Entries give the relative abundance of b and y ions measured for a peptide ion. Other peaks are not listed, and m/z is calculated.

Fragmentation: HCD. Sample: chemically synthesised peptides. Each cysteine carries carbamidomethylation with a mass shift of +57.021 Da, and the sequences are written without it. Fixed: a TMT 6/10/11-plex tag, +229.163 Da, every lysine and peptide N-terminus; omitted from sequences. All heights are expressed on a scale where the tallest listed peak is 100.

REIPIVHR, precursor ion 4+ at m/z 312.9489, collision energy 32
mass_to_charge: 156.593 | rel_int: 10 | ion: y2(2+)
mass_to_charge: 175.119 | rel_int: 39 | ion: y1
mass_to_charge: 193.639 | rel_int: 7 | ion: b1(2+)
mass_to_charge: 258.161 | rel_int: 100 | ion: b2(2+)
mass_to_charge: 312.178 | rel_int: 44 | ion: y2
mass_to_charge: 314.703 | rel_int: 78 | ion: b3(2+)
mass_to_charge: 363.229 | rel_int: 48 | ion: b4(2+)
mass_to_charge: 386.271 | rel_int: 2 | ion: b1
mass_to_charge: 411.246 | rel_int: 29 | ion: y3
mass_to_charge: 419.771 | rel_int: 8 | ion: b5(2+)
mass_to_charge: 515.314 | rel_int: 3 | ion: b2
mass_to_charge: 524.330 | rel_int: 3 | ion: y4
mass_to_charge: 628.398 | rel_int: 4 | ion: b3

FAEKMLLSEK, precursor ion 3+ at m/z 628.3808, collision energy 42
mass_to_charge: 376.276 | rel_int: 98 | ion: y1
mass_to_charge: 377.239 | rel_int: 67 | ion: b1
mass_to_charge: 448.276 | rel_int: 38 | ion: b2
mass_to_charge: 467.792 | rel_int: 65 | ion: b4(2+)
mass_to_charge: 505.318 | rel_int: 39 | ion: y2
mass_to_charge: 533.312 | rel_int: 93 | ion: b5(2+)
mass_to_charge: 577.318 | rel_int: 51 | ion: b3
mass_to_charge: 589.854 | rel_int: 80 | ion: b6(2+)
mass_to_charge: 592.350 | rel_int: 100 | ion: y3
mass_to_charge: 646.396 | rel_int: 31 | ion: b7(2+)
mass_to_charge: 653.912 | rel_int: 22 | ion: y7(2+)
mass_to_charge: 689.912 | rel_int: 14 | ion: b8(2+)
mass_to_charge: 705.434 | rel_int: 71 | ion: y4
mass_to_charge: 718.433 | rel_int: 12 | ion: y8(2+)
mass_to_charge: 753.952 | rel_int: 34 | ion: y9(2+)
mass_to_charge: 754.433 | rel_int: 31 | ion: b9(2+)
mass_to_charge: 818.518 | rel_int: 35 | ion: y5
mass_to_charge: 934.576 | rel_int: 8 | ion: b4
mass_to_charge: 949.559 | rel_int: 27 | ion: y6
mass_to_charge: 1065.617 | rel_int: 9 | ion: b5
mass_to_charge: 1178.701 | rel_int: 7 | ion: b6
mass_to_charge: 1291.785 | rel_int: 3 | ion: b7

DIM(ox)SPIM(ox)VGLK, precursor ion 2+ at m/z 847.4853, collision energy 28
mass_to_charge: 345.197 | rel_int: 81 | ion: b1
mass_to_charge: 376.276 | rel_int: 100 | ion: y1
mass_to_charge: 458.281 | rel_int: 73 | ion: b2
mass_to_charge: 489.360 | rel_int: 21 | ion: y2
mass_to_charge: 546.381 | rel_int: 96 | ion: y3
mass_to_charge: 605.317 | rel_int: 54 | ion: b3
mass_to_charge: 645.450 | rel_int: 46 | ion: y4
mass_to_charge: 692.349 | rel_int: 53 | ion: b4
mass_to_charge: 792.485 | rel_int: 21 | ion: y5
mass_to_charge: 902.485 | rel_int: 28 | ion: b6
mass_to_charge: 1002.622 | rel_int: 50 | ion: y7
mass_to_charge: 1049.521 | rel_int: 13 | ion: b7
mass_to_charge: 1089.654 | rel_int: 25 | ion: y8
mass_to_charge: 1148.589 | rel_int: 21 | ion: b8
mass_to_charge: 1205.611 | rel_int: 8 | ion: b9
mass_to_charge: 1236.689 | rel_int: 13 | ion: y9
mass_to_charge: 1318.695 | rel_int: 9 | ion: b10

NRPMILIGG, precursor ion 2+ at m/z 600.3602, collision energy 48
mass_to_charge: 133.061 | rel_int: 16 | ion: y2
mass_to_charge: 344.213 | rel_int: 20 | ion: b1
mass_to_charge: 364.707 | rel_int: 100 | ion: b4(2+)
mass_to_charge: 421.249 | rel_int: 54 | ion: b5(2+)
mass_to_charge: 477.791 | rel_int: 26 | ion: b6(2+)
mass_to_charge: 500.314 | rel_int: 19 | ion: b2
mass_to_charge: 597.367 | rel_int: 7 | ion: b3
mass_to_charge: 700.406 | rel_int: 23 | ion: y7
mass_to_charge: 728.407 | rel_int: 23 | ion: b4
mass_to_charge: 841.492 | rel_int: 22 | ion: b5
mass_to_charge: 954.576 | rel_int: 8 | ion: b6

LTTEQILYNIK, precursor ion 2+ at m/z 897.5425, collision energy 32
mass_to_charge: 343.254 | rel_int: 68 | ion: b1
mass_to_charge: 376.276 | rel_int: 100 | ion: y1
mass_to_charge: 444.302 | rel_int: 35 | ion: b2
mass_to_charge: 489.360 | rel_int: 36 | ion: y2
mass_to_charge: 545.350 | rel_int: 19 | ion: b3
mass_to_charge: 603.403 | rel_int: 55 | ion: y3
mass_to_charge: 674.392 | rel_int: 43 | ion: b4
mass_to_charge: 766.466 | rel_int: 58 | ion: y4
mass_to_charge: 802.451 | rel_int: 64 | ion: b5
mass_to_charge: 879.550 | rel_int: 58 | ion: y5
mass_to_charge: 915.535 | rel_int: 55 | ion: b6
mass_to_charge: 992.634 | rel_int: 21 | ion: y6
mass_to_charge: 1028.619 | rel_int: 46 | ion: b7
mass_to_charge: 1120.693 | rel_int: 18 | ion: y7
mass_to_charge: 1191.682 | rel_int: 21 | ion: b8
mass_to_charge: 1249.735 | rel_int: 10 | ion: y8
mass_to_charge: 1305.725 | rel_int: 18 | ion: b9
mass_to_charge: 1350.783 | rel_int: 12 | ion: y9
mass_to_charge: 1418.809 | rel_int: 13 | ion: b10
mass_to_charge: 1451.831 | rel_int: 23 | ion: y10

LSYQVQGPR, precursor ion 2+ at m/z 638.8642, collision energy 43
mass_to_charge: 175.119 | rel_int: 32 | ion: y1
mass_to_charge: 272.172 | rel_int: 23 | ion: y2
mass_to_charge: 329.193 | rel_int: 29 | ion: y3
mass_to_charge: 343.254 | rel_int: 47 | ion: b1
mass_to_charge: 430.286 | rel_int: 63 | ion: b2
mass_to_charge: 457.252 | rel_int: 16 | ion: y4
mass_to_charge: 556.320 | rel_int: 12 | ion: y5
mass_to_charge: 593.350 | rel_int: 57 | ion: b3
mass_to_charge: 684.379 | rel_int: 12 | ion: y6
mass_to_charge: 721.408 | rel_int: 100 | ion: b4
mass_to_charge: 820.477 | rel_int: 24 | ion: b5
mass_to_charge: 847.442 | rel_int: 12 | ion: y7
mass_to_charge: 934.474 | rel_int: 39 | ion: y8
mass_to_charge: 948.535 | rel_int: 10 | ion: b6
mass_to_charge: 1005.557 | rel_int: 4 | ion: b7

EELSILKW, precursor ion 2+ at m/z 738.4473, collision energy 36
mass_to_charge: 359.213 | rel_int: 33 | ion: b1
mass_to_charge: 488.255 | rel_int: 51 | ion: b2
mass_to_charge: 562.355 | rel_int: 43 | ion: y2
mass_to_charge: 601.339 | rel_int: 37 | ion: b3
mass_to_charge: 636.402 | rel_int: 84 | ion: b7(2+)
mass_to_charge: 675.439 | rel_int: 49 | ion: y3
mass_to_charge: 688.371 | rel_int: 100 | ion: b4
mass_to_charge: 788.523 | rel_int: 31 | ion: y4
mass_to_charge: 801.456 | rel_int: 83 | ion: b5
mass_to_charge: 875.555 | rel_int: 42 | ion: y5
mass_to_charge: 914.540 | rel_int: 58 | ion: b6
mass_to_charge: 988.639 | rel_int: 29 | ion: y6
mass_to_charge: 1117.682 | rel_int: 49 | ion: y7

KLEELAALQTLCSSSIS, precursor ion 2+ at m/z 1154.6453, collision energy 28
mass_to_charge: 219.134 | rel_int: 3 | ion: y2
mass_to_charge: 393.198 | rel_int: 2 | ion: y4
mass_to_charge: 480.230 | rel_int: 3 | ion: y5
mass_to_charge: 587.428 | rel_int: 11 | ion: b1
mass_to_charge: 640.261 | rel_int: 21 | ion: y6
mass_to_charge: 663.924 | rel_int: 32 | ion: b8(2+)
mass_to_charge: 700.512 | rel_int: 6 | ion: b2
mass_to_charge: 727.953 | rel_int: 71 | ion: b9(2+)
mass_to_charge: 753.345 | rel_int: 10 | ion: y7
mass_to_charge: 778.477 | rel_int: 98 | ion: b10(2+)
mass_to_charge: 829.555 | rel_int: 11 | ion: b3
mass_to_charge: 835.019 | rel_int: 63 | ion: b11(2+)
mass_to_charge: 854.392 | rel_int: 8 | ion: y8
mass_to_charge: 915.034 | rel_int: 100 | ion: b12(2+)
mass_to_charge: 958.550 | rel_int: 63 | ion: b13(2+)
mass_to_charge: 982.451 | rel_int: 10 | ion: y9
mass_to_charge: 1002.066 | rel_int: 53 | ion: b14(2+)
mass_to_charge: 1045.582 | rel_int: 68 | ion: b15(2+)
mass_to_charge: 1071.681 | rel_int: 24 | ion: b5
mass_to_charge: 1095.535 | rel_int: 5 | ion: y10
mass_to_charge: 1102.124 | rel_int: 56 | ion: b16(2+)
mass_to_charge: 1142.719 | rel_int: 37 | ion: b6
mass_to_charge: 1213.756 | rel_int: 39 | ion: b7
mass_to_charge: 1326.840 | rel_int: 47 | ion: b8
mass_to_charge: 1454.898 | rel_int: 31 | ion: b9
mass_to_charge: 1555.946 | rel_int: 10 | ion: b10
mass_to_charge: 1669.030 | rel_int: 10 | ion: b11

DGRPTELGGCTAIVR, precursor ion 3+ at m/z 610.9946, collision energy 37
mass_to_charge: 175.119 | rel_int: 100 | ion: y1
mass_to_charge: 274.187 | rel_int: 11 | ion: y2
mass_to_charge: 279.664 | rel_int: 31 | ion: b3(2+)
mass_to_charge: 328.190 | rel_int: 2 | ion: b4(2+)
mass_to_charge: 345.197 | rel_int: 36 | ion: b1
mass_to_charge: 360.197 | rel_int: 2 | ion: y6(2+)
mass_to_charge: 378.714 | rel_int: 4 | ion: b5(2+)
mass_to_charge: 387.271 | rel_int: 9 | ion: y3
mass_to_charge: 402.219 | rel_int: 7 | ion: b2
mass_to_charge: 443.235 | rel_int: 31 | ion: b6(2+)
mass_to_charge: 458.309 | rel_int: 13 | ion: y4
mass_to_charge: 499.777 | rel_int: 7 | ion: b7(2+)
mass_to_charge: 528.288 | rel_int: 9 | ion: b8(2+)
mass_to_charge: 556.799 | rel_int: 16 | ion: b9(2+)
mass_to_charge: 558.320 | rel_int: 9 | ion: b3
mass_to_charge: 559.356 | rel_int: 15 | ion: y5
mass_to_charge: 636.814 | rel_int: 19 | ion: b10(2+)
mass_to_charge: 687.338 | rel_int: 52 | ion: b11(2+)
mass_to_charge: 719.387 | rel_int: 8 | ion: y6
mass_to_charge: 722.856 | rel_int: 94 | ion: b12(2+)
mass_to_charge: 743.893 | rel_int: 76 | ion: y14(2+)
mass_to_charge: 776.408 | rel_int: 24 | ion: y7
mass_to_charge: 779.398 | rel_int: 32 | ion: b13(2+)
mass_to_charge: 828.932 | rel_int: 16 | ion: b14(2+)
mass_to_charge: 833.430 | rel_int: 85 | ion: y8
mass_to_charge: 946.514 | rel_int: 36 | ion: y9
mass_to_charge: 1075.556 | rel_int: 11 | ion: y10
mass_to_charge: 1176.604 | rel_int: 5 | ion: y11
mass_to_charge: 1273.657 | rel_int: 24 | ion: y12
mass_to_charge: 1373.668 | rel_int: 2 | ion: b11
mass_to_charge: 1444.705 | rel_int: 4 | ion: b12

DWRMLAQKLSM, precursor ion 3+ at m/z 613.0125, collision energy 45
mass_to_charge: 150.058 | rel_int: 12 | ion: y1
mass_to_charge: 237.090 | rel_int: 12 | ion: y2
mass_to_charge: 344.192 | rel_int: 32 | ion: b3(2+)
mass_to_charge: 345.197 | rel_int: 100 | ion: b1
mass_to_charge: 409.713 | rel_int: 5 | ion: b4(2+)
mass_to_charge: 466.255 | rel_int: 5 | ion: b5(2+)
mass_to_charge: 501.773 | rel_int: 6 | ion: b6(2+)
mass_to_charge: 531.276 | rel_int: 24 | ion: b2
mass_to_charge: 565.803 | rel_int: 12 | ion: b7(2+)
mass_to_charge: 653.880 | rel_int: 5 | ion: y9(2+)
mass_to_charge: 687.378 | rel_int: 5 | ion: b3
mass_to_charge: 707.432 | rel_int: 11 | ion: y4
mass_to_charge: 746.920 | rel_int: 29 | ion: y10(2+)
mass_to_charge: 835.491 | rel_int: 7 | ion: y5
mass_to_charge: 906.528 | rel_int: 8 | ion: y6
mass_to_charge: 931.502 | rel_int: 3 | ion: b5
mass_to_charge: 1002.539 | rel_int: 6 | ion: b6
mass_to_charge: 1019.612 | rel_int: 6 | ion: y7
mass_to_charge: 1130.598 | rel_int: 12 | ion: b7
mass_to_charge: 1150.653 | rel_int: 4 | ion: y8

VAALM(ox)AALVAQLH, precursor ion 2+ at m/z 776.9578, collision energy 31
mass_to_charge: 156.077 | rel_int: 100 | ion: y1
mass_to_charge: 269.161 | rel_int: 33 | ion: y2
mass_to_charge: 329.239 | rel_int: 12 | ion: b1
mass_to_charge: 397.219 | rel_int: 6 | ion: y3
mass_to_charge: 400.276 | rel_int: 8 | ion: b2
mass_to_charge: 468.257 | rel_int: 20 | ion: y4
mass_to_charge: 471.313 | rel_int: 10 | ion: b3
mass_to_charge: 567.325 | rel_int: 6 | ion: y5
mass_to_charge: 584.397 | rel_int: 10 | ion: b4
mass_to_charge: 680.409 | rel_int: 2 | ion: y6
mass_to_charge: 731.432 | rel_int: 8 | ion: b5
mass_to_charge: 802.469 | rel_int: 6 | ion: b6
mass_to_charge: 873.507 | rel_int: 20 | ion: b7
mass_to_charge: 986.591 | rel_int: 20 | ion: b8
mass_to_charge: 1085.659 | rel_int: 12 | ion: b9
mass_to_charge: 1156.696 | rel_int: 10 | ion: b10
mass_to_charge: 1284.755 | rel_int: 6 | ion: b11
mass_to_charge: 1397.839 | rel_int: 6 | ion: b12

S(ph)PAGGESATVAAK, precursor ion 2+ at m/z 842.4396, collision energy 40
mass_to_charge: 376.276 | rel_int: 99 | ion: y1
mass_to_charge: 397.169 | rel_int: 97 | ion: b1
mass_to_charge: 447.313 | rel_int: 85 | ion: y2
mass_to_charge: 518.350 | rel_int: 100 | ion: y3
mass_to_charge: 565.258 | rel_int: 10 | ion: b3
mass_to_charge: 617.418 | rel_int: 37 | ion: y4
mass_to_charge: 622.280 | rel_int: 7 | ion: b4
mass_to_charge: 644.359 | rel_int: 3 | ion: y12(2+)
mass_to_charge: 679.301 | rel_int: 5 | ion: b5
mass_to_charge: 718.466 | rel_int: 32 | ion: y5
mass_to_charge: 789.503 | rel_int: 17 | ion: y6
mass_to_charge: 808.344 | rel_int: 5 | ion: b6
mass_to_charge: 876.535 | rel_int: 22 | ion: y7
mass_to_charge: 1005.578 | rel_int: 5 | ion: y8
mass_to_charge: 1062.599 | rel_int: 8 | ion: y9
mass_to_charge: 1119.621 | rel_int: 22 | ion: y10
mass_to_charge: 1190.658 | rel_int: 6 | ion: y11
mass_to_charge: 1287.711 | rel_int: 24 | ion: y12

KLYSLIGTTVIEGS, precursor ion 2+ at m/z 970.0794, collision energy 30
mass_to_charge: 106.050 | rel_int: 1 | ion: y1
mass_to_charge: 292.114 | rel_int: 5 | ion: y3
mass_to_charge: 405.198 | rel_int: 6 | ion: y4
mass_to_charge: 504.266 | rel_int: 1 | ion: y5
mass_to_charge: 587.428 | rel_int: 5 | ion: b1
mass_to_charge: 617.402 | rel_int: 16 | ion: b7(2+)
mass_to_charge: 667.926 | rel_int: 41 | ion: b8(2+)
mass_to_charge: 718.450 | rel_int: 100 | ion: b9(2+)
mass_to_charge: 763.383 | rel_int: 1 | ion: y8
mass_to_charge: 767.984 | rel_int: 94 | ion: b10(2+)
mass_to_charge: 824.526 | rel_int: 72 | ion: b11(2+)
mass_to_charge: 863.576 | rel_int: 5 | ion: b3
mass_to_charge: 876.467 | rel_int: 1 | ion: y9
mass_to_charge: 889.047 | rel_int: 61 | ion: b12(2+)
mass_to_charge: 917.558 | rel_int: 17 | ion: b13(2+)
mass_to_charge: 950.608 | rel_int: 5 | ion: b4
mass_to_charge: 1063.692 | rel_int: 14 | ion: b5
mass_to_charge: 1176.776 | rel_int: 23 | ion: b6
mass_to_charge: 1233.797 | rel_int: 8 | ion: b7
mass_to_charge: 1334.845 | rel_int: 8 | ion: b8
mass_to_charge: 1435.892 | rel_int: 7 | ion: b9
mass_to_charge: 1534.961 | rel_int: 8 | ion: b10
mass_to_charge: 1648.045 | rel_int: 2 | ion: b11